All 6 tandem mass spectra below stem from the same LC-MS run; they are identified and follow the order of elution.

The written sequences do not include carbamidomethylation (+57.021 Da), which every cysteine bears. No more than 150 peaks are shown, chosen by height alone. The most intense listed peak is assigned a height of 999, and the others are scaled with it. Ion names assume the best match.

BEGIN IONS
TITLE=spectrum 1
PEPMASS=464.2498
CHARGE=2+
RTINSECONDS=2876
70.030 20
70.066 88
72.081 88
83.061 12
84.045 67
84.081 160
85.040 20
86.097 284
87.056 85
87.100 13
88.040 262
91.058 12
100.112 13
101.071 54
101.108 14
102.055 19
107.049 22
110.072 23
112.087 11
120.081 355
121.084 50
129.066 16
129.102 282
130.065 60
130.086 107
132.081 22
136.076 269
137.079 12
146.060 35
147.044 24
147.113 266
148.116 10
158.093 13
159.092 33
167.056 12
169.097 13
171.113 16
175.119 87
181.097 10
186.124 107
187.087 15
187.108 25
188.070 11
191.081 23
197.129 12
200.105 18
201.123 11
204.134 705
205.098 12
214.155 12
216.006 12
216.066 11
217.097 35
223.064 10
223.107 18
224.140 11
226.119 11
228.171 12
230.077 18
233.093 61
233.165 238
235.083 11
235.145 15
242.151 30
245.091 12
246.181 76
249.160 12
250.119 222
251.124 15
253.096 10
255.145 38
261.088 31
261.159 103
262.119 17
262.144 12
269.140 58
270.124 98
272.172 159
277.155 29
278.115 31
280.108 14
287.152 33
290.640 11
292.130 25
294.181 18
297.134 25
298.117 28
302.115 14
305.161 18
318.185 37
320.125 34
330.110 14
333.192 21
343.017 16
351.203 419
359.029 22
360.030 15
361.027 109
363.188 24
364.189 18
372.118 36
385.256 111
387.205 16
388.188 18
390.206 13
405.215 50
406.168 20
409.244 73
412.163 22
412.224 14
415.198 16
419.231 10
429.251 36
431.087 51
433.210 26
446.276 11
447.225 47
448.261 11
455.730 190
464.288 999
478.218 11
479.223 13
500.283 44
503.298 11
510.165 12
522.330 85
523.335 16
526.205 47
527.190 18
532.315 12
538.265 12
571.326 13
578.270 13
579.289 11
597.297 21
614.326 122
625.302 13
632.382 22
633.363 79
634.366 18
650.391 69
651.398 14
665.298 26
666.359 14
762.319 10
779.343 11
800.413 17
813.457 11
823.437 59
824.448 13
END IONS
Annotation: 147.11: y1 +K, 246.18: y2 +V, 409.24: y3 +Y, 522.33: y4 +L, 650.39: y5 +Q, 813.46: y6 +Y, 278.12: b2 +NY, 406.17: b3 +Q, 129.10: y1-H2O, 130.09: y1-NH3, 228.17: y2-H2O, 633.36: y5-NH3, 261.09: b2-NH3, 665.30: b5-NH3, 87.06: a1, 250.12: a2, 405.22: int YQL, 72.08: immonium V, 84.05: immonium Q-NH3, 84.08: immonium K-NH3, 86.10: immonium L/I, 101.07: immonium Q, 101.11: immonium K, 136.08: immonium Y, 87.10: immonium L/I 13C, 137.08: immonium Y 13C, 148.12: y1 13C, 251.12: a2 13C, 523.34: y4 13C, 634.37: y5-NH3 13C, 651.40: y5 13C
Ranking:
  NYQLYVK (near certain)
Elemental formula: C44H66N10O12; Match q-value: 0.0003; Taxon: Segatella baroniae

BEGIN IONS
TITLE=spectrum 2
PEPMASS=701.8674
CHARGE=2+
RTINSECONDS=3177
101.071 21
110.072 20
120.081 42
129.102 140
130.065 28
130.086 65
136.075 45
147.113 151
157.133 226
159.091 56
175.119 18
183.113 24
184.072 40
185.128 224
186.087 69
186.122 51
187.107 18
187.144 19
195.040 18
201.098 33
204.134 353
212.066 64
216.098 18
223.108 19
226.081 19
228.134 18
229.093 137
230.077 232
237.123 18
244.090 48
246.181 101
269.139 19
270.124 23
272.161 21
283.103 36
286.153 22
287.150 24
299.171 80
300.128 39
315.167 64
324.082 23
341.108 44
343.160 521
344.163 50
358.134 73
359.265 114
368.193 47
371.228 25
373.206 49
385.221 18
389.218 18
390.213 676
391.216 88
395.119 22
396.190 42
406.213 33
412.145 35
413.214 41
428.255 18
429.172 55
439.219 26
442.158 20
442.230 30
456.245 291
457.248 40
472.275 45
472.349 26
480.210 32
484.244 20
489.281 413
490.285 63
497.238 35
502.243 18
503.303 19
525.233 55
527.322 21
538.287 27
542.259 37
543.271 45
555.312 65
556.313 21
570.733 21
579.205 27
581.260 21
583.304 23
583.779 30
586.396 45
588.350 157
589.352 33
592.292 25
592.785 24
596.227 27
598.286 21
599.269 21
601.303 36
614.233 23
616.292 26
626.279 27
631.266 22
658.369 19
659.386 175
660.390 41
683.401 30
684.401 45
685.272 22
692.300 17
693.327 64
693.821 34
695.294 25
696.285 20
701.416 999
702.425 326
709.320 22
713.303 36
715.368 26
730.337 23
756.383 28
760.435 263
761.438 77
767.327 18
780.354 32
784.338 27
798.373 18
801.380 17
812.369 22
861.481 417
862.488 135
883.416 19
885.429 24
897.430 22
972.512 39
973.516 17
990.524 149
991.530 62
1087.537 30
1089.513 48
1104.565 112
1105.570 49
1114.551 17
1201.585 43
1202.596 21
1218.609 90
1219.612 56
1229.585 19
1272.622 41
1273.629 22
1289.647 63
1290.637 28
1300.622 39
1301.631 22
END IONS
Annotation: 147.11: y1 +K, 204.13: y2 +G, 390.21: y3 +W, 489.28: y4 +V, 588.35: y5 +V, 659.39: y6 +A, 760.44: y7 +T, 861.48: y8 +T, 990.52: y9 +E, 1104.57: y10 +N, 1218.61: y11 +N, 1289.65: y12 +A, 185.13: b2 +IA, 299.17: b3 +N, 413.21: b4 +N, 542.26: b5 +E, 129.10: y1-H2O, 130.09: y1-NH3, 186.12: y2-H2O, 187.11: y2-NH3, 972.51: y9-H2O, 1087.54: y10-NH3, 1201.59: y11-NH3, 1272.62: y12-NH3, 396.19: b4-NH3, 525.23: b5-NH3, 626.28: b6-NH3, 897.43: b9-NH3, 157.13: a2, 385.22: a4, 186.09: int AN, 201.10: int NN-CO, 216.10: int NE-CO, 226.08: int NE-H2O, 229.09: int NN, 244.09: int NE, 272.16: int TAV, 286.15: int VW, 300.13: int ANN, 358.13: int NNE, 371.23: int TAVV, 373.21: int TTAV, 429.17: int ANNE, 159.09: immonium W, 391.22: y3 13C, 490.29: y4 13C, 589.35: y5 13C, 660.39: y6 13C, 761.44: y7 13C, 862.49: y8 13C, 973.52: y9-H2O 13C, 991.53: y9 13C, 1105.57: y10 13C, 1202.60: y11-NH3 13C, 1219.61: y11 13C, 1273.63: y12-NH3 13C
Ranking:
  IANNETTAVVWGK (near certain)
Elemental formula: C62H99N17O20; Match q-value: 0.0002; Taxon: Segatella baroniae

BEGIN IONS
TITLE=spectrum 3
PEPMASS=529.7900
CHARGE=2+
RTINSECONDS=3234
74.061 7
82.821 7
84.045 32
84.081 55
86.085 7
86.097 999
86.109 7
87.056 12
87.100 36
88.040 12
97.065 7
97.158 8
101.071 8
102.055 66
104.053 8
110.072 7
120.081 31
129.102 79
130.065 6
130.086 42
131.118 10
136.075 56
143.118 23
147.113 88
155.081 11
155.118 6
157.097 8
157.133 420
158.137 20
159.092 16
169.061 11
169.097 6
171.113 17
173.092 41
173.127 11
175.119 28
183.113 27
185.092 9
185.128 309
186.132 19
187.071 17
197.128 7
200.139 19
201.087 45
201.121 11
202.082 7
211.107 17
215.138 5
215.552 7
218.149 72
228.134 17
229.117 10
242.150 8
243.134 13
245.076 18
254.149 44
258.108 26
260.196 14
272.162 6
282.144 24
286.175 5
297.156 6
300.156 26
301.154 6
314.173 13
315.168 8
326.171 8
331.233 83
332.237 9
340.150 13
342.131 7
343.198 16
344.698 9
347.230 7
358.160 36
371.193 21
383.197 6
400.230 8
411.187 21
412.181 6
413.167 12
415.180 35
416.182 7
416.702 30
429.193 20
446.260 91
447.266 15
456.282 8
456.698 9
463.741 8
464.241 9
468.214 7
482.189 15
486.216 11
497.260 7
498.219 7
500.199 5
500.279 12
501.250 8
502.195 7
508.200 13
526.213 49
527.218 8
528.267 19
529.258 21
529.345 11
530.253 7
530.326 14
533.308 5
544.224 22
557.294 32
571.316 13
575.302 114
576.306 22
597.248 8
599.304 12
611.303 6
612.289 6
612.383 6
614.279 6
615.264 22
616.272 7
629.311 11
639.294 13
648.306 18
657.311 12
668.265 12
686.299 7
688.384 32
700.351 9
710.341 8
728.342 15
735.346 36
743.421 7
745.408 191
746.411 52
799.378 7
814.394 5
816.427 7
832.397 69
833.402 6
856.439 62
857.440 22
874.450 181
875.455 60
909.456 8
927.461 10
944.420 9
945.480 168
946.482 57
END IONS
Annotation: 147.11: y1 +K, 218.15: y2 +A, 331.23: y3 +L, 446.26: y4 +D, 575.30: y5 +E, 688.38: y6 +I, 344.70: y6(2+), 745.41: y7 +G, 874.45: y8 +E, 945.48: y9 +A, 185.13: b2 +LA, 314.17: b3 +E, 371.19: b4 +G, 728.34: b7 +IED, 129.10: y1-H2O, 130.09: y1-NH3, 200.14: y2-H2O, 201.12: y2-NH3, 557.29: y5-H2O, 856.44: y8-H2O, 464.24: y9-H2O(2+), 710.34: b7-H2O, 157.13: a2, 286.18: a3, 343.20: a4, 700.35: a7, 143.12: int GI-CO, 169.06: int EG-H2O, 171.11: int GI, 173.09: int AE-CO, 187.07: int EG, 201.09: int AE, 215.14: int IE-CO, 229.12: int DL, 243.13: int IE, 245.08: int ED, 258.11: int AEG, 282.14: int EGI-H2O, 300.16: int EGI, 340.15: int IED-H2O, 358.16: int IED, 415.18: int GIED, 84.05: immonium E-H2O, 84.08: immonium K-NH3, 86.10: immonium L/I, 88.04: immonium D, 102.06: immonium E, 87.10: immonium L/I 13C, 158.14: a2 13C, 186.13: b2 13C, 332.24: y3 13C, 416.18: int GIED 13C, 447.27: y4 13C, 576.31: y5 13C, 746.41: y7 13C, 857.44: y8-H2O 13C, 875.46: y8 13C, 946.48: y9 13C
Ranking:
  LAEGIEDLAK (near certain)
Elemental formula: C46H79N11O17; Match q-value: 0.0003; Taxon: Segatella baroniae

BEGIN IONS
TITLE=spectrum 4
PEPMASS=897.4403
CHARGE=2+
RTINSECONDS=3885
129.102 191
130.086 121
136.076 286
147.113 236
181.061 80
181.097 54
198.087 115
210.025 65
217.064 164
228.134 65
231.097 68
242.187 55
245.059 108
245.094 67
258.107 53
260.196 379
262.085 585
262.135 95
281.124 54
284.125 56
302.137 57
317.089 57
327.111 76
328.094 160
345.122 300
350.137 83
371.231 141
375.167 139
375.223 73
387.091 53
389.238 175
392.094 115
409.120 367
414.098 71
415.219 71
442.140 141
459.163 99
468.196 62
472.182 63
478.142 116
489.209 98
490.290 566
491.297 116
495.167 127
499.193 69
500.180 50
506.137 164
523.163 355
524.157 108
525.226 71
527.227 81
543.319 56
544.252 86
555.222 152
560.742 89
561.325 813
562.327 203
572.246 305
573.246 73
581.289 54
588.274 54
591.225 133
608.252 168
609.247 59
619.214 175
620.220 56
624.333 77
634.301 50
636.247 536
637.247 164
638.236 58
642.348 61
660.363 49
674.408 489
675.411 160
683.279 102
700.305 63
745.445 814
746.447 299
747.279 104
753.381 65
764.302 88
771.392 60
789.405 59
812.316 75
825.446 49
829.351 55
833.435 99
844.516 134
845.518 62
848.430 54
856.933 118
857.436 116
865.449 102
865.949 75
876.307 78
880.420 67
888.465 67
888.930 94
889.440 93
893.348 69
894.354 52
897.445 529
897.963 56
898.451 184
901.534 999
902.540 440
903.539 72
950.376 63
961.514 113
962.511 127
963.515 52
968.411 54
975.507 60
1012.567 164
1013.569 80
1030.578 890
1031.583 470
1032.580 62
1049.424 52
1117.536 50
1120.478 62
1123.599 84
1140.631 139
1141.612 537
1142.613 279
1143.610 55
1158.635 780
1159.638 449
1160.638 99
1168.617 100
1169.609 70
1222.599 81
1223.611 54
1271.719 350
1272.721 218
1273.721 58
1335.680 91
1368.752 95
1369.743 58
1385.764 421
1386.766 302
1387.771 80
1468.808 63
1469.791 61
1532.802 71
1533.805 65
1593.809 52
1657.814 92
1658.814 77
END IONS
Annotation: 147.11: y1 +K, 260.20: y2 +L, 389.24: y3 +E, 490.29: y4 +T, 561.33: y5 +A, 674.41: y6 +L, 745.45: y7 +A, 844.52: y8 +V, 901.53: y9 +G, 1030.58: y10 +E, 1158.64: y11 +Q, 1271.72: y12 +L, 1385.76: y13 +N, 1532.80: y14 +M[Oxidation], 262.09: b2 +M[Oxidation]N, 409.12: b3 +M[Oxidation], 523.16: b4 +N, 636.25: b5 +L, 764.30: b6 +Q, 893.35: b7 +E, 950.38: b8 +G, 1120.48: b10 +VA, 129.10: y1-H2O, 130.09: y1-NH3, 242.19: y2-H2O, 371.23: y3-H2O, 1012.57: y10-H2O, 1140.63: y11-H2O, 1141.61: y11-NH3, 1468.81: y14-CH4SO, 198.09: b2-CH4SO, 245.06: b2-NH3, 345.12: b3-CH4SO, 392.09: b3-NH3, 459.16: b4-CH4SO, 506.14: b4-NH3, 572.25: b5-CH4SO, 700.31: b6-CH4SO, 747.28: b6-NH3, 829.35: b7-CH4SO, 495.17: a4, 608.25: a5, 888.93: precursor-NH3(2+), 897.45: precursor(2+), 228.13: int NL, 231.10: int TE, 258.11: int QE, 284.13: int ATE-H2O, 302.14: int ATE, 375.17: int M[Oxidation]NL, 415.22: int LATE, 489.21: int NM[Oxidation]NL, 491.30: y4 13C, 562.33: y5 13C, 573.25: b5-CH4SO 13C, 637.25: b5 13C, 675.41: y6 13C, 746.45: y7 13C, 845.52: y8 13C, 894.35: b7 13C, 902.54: y9 13C, 903.54: y9 13C2, 1013.57: y10-H2O 13C, 1031.58: y10 13C, 1032.58: y10 13C2, 1142.61: y11-NH3 13C, 1143.61: y11-NH3 13C2, 1159.64: y11 13C, 1160.64: y11 13C2, 1272.72: y12 13C, 1273.72: y12 13C2, 1386.77: y13 13C, 1387.77: y13 13C2, 1533.81: y14 13C
Ranking:
  M[Oxidation]NM[Oxidation]NLQEGVALATELK (near certain)
Elemental formula: C74H128N20O27S2; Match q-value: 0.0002; Taxon: Segatella baroniae

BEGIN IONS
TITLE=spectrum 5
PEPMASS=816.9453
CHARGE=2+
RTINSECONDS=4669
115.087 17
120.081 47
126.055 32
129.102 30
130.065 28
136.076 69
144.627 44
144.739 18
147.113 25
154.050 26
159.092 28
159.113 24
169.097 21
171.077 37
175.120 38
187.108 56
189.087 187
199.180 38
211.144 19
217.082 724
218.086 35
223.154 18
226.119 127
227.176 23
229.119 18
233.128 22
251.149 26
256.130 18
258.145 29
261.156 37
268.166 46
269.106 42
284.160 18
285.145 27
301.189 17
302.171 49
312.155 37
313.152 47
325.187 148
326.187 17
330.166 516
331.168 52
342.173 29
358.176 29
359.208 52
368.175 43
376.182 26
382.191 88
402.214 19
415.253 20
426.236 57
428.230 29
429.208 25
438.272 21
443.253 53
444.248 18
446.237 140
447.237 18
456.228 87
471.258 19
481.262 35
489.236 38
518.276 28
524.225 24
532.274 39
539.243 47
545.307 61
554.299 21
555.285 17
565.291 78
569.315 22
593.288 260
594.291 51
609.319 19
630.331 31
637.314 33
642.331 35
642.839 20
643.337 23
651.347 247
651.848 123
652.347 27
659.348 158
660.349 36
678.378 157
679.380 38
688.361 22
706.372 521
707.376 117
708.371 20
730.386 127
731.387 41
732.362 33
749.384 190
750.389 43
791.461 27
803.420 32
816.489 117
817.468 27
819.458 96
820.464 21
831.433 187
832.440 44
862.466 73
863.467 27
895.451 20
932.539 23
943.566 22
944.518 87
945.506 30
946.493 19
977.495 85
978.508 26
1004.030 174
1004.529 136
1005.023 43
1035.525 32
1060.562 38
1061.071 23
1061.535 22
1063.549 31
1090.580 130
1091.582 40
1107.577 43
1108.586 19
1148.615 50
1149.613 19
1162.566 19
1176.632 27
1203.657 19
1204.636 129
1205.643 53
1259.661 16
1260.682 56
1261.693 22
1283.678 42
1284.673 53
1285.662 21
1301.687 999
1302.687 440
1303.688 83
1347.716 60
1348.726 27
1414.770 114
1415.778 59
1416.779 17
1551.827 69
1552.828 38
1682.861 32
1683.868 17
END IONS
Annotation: 147.11: y1 +K, 261.16: y2 +N, 376.18: y3 +D, 539.24: y4 +Y, 749.38: y6 +PL, 862.47: y7 +L, 977.50: y8 +D, 1090.58: y9 +I, 1203.66: y10 +I, 1260.68: y11 +G, 1347.72: y12 +S, 187.11: b2 +VS, 129.10: y1-H2O, 358.18: y3-H2O, 732.36: y6-NH3, 169.10: b2-H2O, 268.17: b3-H2O, 159.11: a2, 136.08: immonium Y, 750.39: y6 13C, 863.47: y7 13C, 1091.58: y9 13C, 1261.69: y11 13C, 1348.73: y12 13C
Ranking:
  VSVSGIIDLPLYDNK (very likely)
Elemental formula: C74H121N17O24; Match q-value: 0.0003; Taxon: Segatella baroniae
Likely interfering peptide: SEILPQVMHLPPYLTANVSPSR (3+, m/z 817.10): 175.12: y1, 217.08: b2, 330.17: b3, 443.25: b4, 446.24: y4, 545.31: y5, 659.35: y6, 730.39: y7, 831.43: y8, 944.52: y9, 1035.53: b9, 1107.58: y10, 1148.62: b10, 1204.64: y11, 1301.69: y12, 1414.77: y13, 1551.83: y14, 1682.86: y15

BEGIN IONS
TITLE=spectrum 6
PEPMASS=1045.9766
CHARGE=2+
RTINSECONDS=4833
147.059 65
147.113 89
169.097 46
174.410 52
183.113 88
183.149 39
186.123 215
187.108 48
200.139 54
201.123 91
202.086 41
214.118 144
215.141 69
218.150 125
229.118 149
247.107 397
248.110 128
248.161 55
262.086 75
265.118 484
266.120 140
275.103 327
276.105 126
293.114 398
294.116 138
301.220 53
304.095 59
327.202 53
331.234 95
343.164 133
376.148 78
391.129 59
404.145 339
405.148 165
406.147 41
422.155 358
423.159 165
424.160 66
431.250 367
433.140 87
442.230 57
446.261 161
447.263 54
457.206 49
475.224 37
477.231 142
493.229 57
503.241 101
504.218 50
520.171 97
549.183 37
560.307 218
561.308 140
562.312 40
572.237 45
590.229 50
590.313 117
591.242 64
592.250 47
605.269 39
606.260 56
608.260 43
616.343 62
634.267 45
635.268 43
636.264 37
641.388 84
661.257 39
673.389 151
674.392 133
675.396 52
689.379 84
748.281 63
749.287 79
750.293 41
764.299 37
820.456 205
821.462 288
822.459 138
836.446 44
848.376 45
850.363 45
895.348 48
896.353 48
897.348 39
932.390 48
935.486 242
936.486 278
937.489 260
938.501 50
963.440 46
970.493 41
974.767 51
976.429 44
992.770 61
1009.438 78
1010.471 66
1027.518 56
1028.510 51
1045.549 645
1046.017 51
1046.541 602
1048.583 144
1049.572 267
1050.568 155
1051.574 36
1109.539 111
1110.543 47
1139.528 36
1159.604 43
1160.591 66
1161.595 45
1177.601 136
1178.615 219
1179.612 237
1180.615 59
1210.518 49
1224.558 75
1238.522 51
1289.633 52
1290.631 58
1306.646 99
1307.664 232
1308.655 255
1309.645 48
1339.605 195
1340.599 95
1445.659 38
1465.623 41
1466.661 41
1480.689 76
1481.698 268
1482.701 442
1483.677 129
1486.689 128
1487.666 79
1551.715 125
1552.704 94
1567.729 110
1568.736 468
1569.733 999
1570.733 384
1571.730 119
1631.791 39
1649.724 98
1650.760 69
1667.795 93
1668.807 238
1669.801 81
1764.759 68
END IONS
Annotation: 147.11: y1 +K, 248.16: y2 +T, 477.23: y4 +ND, 590.31: y5 +L, 689.38: y6 +V, 836.45: y7 +F, 1109.54: y10 +GDT, 1224.56: y11 +D, 1339.61: y12 +D, 1486.69: y13 +F, 1649.72: y14 +Y, 1764.76: y15 +D, 214.12: b2 +NV, 327.20: b3 +L, 442.23: b4 +D, 850.36: b7-NH3, 186.12: a2, 1110.54: y10 13C, 1340.60: y12 13C
Ranking:
  NVLDYFDDGDTFVLNDTK (very likely)
Elemental formula: C93H135N21O34; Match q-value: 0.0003; Taxon: Segatella baroniae

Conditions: Taxon: Segatella baroniae B14. Conditions of this sample: strain: B14; material: cells; medium: M2-B. Proteolytic enzyme: trypsin. Recorded with HCD fragmentation (instrument: Q Exactive HF).